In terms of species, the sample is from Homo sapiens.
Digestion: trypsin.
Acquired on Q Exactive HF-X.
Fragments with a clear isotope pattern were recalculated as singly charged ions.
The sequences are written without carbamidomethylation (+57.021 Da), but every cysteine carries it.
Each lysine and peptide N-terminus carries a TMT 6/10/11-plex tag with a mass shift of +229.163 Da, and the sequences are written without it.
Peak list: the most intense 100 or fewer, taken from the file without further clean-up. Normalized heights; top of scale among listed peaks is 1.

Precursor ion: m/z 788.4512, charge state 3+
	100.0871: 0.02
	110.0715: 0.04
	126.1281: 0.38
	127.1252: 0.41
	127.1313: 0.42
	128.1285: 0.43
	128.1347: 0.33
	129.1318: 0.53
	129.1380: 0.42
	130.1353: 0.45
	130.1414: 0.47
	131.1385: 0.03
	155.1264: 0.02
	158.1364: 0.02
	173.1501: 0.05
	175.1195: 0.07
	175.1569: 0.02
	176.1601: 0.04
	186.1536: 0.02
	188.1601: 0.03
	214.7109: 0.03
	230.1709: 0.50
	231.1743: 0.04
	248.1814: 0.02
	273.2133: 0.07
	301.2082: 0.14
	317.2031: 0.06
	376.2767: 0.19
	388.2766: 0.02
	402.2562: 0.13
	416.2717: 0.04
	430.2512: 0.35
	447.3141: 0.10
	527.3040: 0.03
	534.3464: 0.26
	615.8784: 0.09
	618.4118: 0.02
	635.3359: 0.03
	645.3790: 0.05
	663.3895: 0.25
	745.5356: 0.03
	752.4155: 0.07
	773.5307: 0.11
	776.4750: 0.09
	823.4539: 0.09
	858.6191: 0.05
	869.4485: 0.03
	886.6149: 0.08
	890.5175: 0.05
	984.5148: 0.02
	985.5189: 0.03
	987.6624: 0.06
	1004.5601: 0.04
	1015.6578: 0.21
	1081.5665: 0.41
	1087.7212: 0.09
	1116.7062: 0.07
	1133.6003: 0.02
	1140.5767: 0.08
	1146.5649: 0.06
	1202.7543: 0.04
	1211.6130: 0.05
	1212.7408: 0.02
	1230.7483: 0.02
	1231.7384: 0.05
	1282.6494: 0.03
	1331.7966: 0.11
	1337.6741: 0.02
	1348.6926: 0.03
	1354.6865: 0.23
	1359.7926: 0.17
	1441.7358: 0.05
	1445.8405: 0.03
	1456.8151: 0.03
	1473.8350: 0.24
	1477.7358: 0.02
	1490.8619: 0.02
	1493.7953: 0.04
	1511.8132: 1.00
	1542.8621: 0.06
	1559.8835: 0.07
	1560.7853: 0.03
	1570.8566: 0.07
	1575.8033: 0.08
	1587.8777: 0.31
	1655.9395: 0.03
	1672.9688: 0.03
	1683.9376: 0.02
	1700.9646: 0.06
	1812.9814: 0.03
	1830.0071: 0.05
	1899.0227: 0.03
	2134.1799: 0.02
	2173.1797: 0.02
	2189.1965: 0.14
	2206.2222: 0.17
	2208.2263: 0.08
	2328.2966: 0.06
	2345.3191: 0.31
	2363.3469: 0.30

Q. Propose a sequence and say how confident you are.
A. SVKIETNENNLESAK
Conf.: 0.99

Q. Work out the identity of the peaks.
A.
376.2767 y1
447.3141 y2
534.3464 y3
663.3895 y4
776.4750 y5
890.5175 y6
1004.5601 y7
1133.6003 y8
1348.6926 y10
1477.7358 y11
317.2031 b1
416.2717 b2
773.5307 b3
886.6149 b4
1015.6578 b5
1116.7062 b6
1230.7483 b7
615.8784 b7(2+)
1359.7926 b8
1473.8350 b9
1587.8777 b10
1700.9646 b11
1830.0071 b12
645.3790 y4-18
1212.7408 b7-18
1456.8151 b9-17
1570.8566 b10-17
1683.9376 b11-17
1812.9814 b12-17
1899.0227 b13-18
388.2766 a2
745.5356 a3
858.6191 a4
987.6624 a5
1202.7543 a7
1331.7966 a8
1445.8405 a9
1559.8835 a10
1672.9688 a11
2363.3469 prec
230.1709 tag ion
126.1281 reporter
127.1252 reporter
127.1313 reporter
128.1285 reporter
128.1347 reporter
129.1318 reporter
129.1380 reporter
130.1353 reporter
130.1414 reporter
131.1385 reporter
231.1743 tag ion M+1

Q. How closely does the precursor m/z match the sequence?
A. Taking 788.4510 as the calculated m/z, the error equals +0.2 ppm.

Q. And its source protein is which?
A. Cytoskeleton-associated protein 4 (CKAP4, Q07065), residues 564 to 578.

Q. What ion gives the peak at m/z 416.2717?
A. The peak at m/z 416.2717 comes from b2, that is, the first 2 residues (SV), charge 1+.